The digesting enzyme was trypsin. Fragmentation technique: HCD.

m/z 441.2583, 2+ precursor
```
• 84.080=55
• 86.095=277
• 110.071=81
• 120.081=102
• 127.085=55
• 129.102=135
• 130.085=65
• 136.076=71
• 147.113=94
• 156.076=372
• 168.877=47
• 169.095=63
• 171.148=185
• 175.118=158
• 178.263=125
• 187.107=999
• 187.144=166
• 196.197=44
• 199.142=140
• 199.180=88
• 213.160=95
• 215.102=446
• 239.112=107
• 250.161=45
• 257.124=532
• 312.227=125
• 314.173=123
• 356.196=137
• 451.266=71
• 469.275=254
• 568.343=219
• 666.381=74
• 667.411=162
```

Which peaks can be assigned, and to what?
y1 +H (156.076), y2 +T (257.124), y3 +V (356.196), y4 +L (469.275), y5 +V (568.343), y6 +V (667.411), b2 +DV (215.102), b3 +V (314.173), y2-H2O (239.112), y4-H2O (451.266), a2 (187.107), int VV-CO (171.148), int VV (199.142), int VL (213.160), int VVL (312.227), imm L/I (86.095), imm H (110.071)

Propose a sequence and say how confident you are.
DVVVLVTH - near certain

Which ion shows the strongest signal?
For m/z 187.107, the assignment is a2: the first 2 residues (DV), charge 1+, minus CO.

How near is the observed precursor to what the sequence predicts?
m/z calculated: 441.2582. Resulting error: +0.3 ppm.

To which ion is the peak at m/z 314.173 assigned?
Assignment for m/z 314.173: b3, i.e. the first 3 residues (DVV), charge 1+.

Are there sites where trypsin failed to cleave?
No missed cleavages.